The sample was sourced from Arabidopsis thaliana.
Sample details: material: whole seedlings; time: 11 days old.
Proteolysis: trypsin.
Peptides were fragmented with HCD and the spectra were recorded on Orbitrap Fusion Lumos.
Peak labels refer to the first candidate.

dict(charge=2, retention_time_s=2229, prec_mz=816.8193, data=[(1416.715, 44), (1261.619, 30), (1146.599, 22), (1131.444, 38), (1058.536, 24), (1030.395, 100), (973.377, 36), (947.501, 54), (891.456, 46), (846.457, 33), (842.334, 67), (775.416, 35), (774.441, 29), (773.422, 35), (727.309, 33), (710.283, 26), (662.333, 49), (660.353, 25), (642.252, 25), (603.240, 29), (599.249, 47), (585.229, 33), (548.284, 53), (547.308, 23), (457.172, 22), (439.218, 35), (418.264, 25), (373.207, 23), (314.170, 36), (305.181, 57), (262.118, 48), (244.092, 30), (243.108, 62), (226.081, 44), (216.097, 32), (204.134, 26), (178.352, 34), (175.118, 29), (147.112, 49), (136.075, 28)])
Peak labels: y1 147.112 | y3 439.218 | y4 599.249 | y5 727.309 | y6 842.334 | y7 973.377 | y8 1030.395 | y9 1131.444 | b5 603.240 | y5-NH3 710.283 | b5-H2O 585.229 | b6-H2O 642.252 | Imm-Y 136.075
Possible identities:
1) [-17.0265]-QEFNTGMDQC[+57.0215]YEK, probability 0.99
Formula: C68H97N17O26S2
Monoisotopic mass: 1631.6232 Da
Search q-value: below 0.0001
Observed mass: 1631.624 Da
Order taken from the database: Q1-N4, Y11-E12
Apparently also in the isolation window: NQQDAQTAIDEITGK, 2+, precursor 816.40. Ions: y2 204.134 | b2 243.108 | y3 305.181 | y4 418.264 | y5 547.308 | y6 662.333 | y7 775.416 | y8 846.457 | y9 947.501 | y11 1146.599 | y12 1261.619